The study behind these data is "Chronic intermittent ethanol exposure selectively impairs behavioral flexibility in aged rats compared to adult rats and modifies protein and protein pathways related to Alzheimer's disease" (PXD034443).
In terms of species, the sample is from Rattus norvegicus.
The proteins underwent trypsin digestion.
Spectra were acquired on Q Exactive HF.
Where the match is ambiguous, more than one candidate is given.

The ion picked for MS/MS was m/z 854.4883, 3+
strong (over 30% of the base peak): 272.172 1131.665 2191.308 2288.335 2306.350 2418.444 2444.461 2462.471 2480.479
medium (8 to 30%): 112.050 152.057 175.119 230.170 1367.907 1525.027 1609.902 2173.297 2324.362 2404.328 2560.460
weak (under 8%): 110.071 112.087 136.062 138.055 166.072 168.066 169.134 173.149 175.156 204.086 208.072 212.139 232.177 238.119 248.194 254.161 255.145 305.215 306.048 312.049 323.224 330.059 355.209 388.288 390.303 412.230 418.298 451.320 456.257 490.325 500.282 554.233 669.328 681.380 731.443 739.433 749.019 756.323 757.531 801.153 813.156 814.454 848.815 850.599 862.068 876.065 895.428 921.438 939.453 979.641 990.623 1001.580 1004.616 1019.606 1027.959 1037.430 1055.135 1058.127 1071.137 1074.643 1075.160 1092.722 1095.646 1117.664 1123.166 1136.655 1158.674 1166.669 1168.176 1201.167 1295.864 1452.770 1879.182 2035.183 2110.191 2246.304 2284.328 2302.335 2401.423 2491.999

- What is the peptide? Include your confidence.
  (tmtpro)-IK(tmtpro)ELK(tmtpro)PEQETT(ph)PR - confident, 98%

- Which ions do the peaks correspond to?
  immonium R-NH3 112.087, y1 175.119, y2-H2O 254.161, y2-NH3 255.145, y2 272.172, whole tag 305.215, y3-H3PO4 355.209, a1 390.303, b1 418.298, y4-H3PO4 456.257, b3++ 490.325, y4 554.233, precursor-NH3+++ 848.815, b2 850.599, b7++ 876.065, y8-H3PO4 939.453, b3 979.641, b9++ 1004.616, y8 1037.430, b10++ 1055.135, b4 1092.722, b5 1525.027, b8 1879.182

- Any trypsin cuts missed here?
  1 skipped, after K2.

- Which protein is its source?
  Band 4.1-like protein 1 (Epb41l1, Q9WTP0), residues 479 to 491.